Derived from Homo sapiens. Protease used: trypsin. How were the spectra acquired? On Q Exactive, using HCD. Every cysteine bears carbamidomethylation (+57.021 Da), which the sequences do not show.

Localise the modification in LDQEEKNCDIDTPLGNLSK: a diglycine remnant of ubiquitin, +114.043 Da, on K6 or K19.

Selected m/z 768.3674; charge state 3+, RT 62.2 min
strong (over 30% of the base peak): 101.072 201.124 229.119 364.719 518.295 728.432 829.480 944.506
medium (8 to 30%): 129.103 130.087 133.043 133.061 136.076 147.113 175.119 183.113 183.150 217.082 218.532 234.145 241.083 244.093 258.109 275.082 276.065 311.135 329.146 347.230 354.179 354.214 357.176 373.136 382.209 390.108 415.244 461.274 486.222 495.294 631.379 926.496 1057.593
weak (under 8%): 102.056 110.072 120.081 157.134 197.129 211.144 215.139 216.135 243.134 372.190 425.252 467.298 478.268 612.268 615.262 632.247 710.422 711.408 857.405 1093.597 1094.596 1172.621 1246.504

The modification is placed on K6, which gives LDQEEK[+114.0429]NCDIDTPLGNLSK. Localization to K6 is in line with y5+ at 518.295, y7+ at 728.432 and y9+ at 944.506; localization to K19 is not.

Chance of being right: 0.99
Identified fragments: y7+ 728.432, a2+ 201.124, b2+ 229.119, y9+ 944.506, y5+ 518.295, immonium Q 101.072, y7++ 364.719, y8+ 829.480, y2+ 234.145, y1-H2O+ 129.103, b3+ 357.176, int CD 276.065, int DQ 244.093, y1+ 147.113, y6+ 631.379, b4+ 486.222, int NCD 390.108, int PLGNL 495.294, int PL-CO 183.150, int DT 217.082, int QE 258.109, y10+ 1057.593, y4+ 461.274, y3+ 347.230, int NC 275.082, y9-H2O+ 926.496, int DQE 373.136, int PLGN 382.209, immonium C(cam) 133.043, y8++ 415.244, int EK[+114.0429]-H2O 354.179, y1-NH3+ 130.087, b6+ 857.405, int EK[+114.0429] 372.190, immonium E 102.056, y7-NH3+ 711.408, int PL 211.144, b9+ 1246.504, y2-H2O+ 216.135, y11+ 1172.621, y7-H2O+ 710.422, b5+ 615.262, int K[+114.0429]NCD 632.247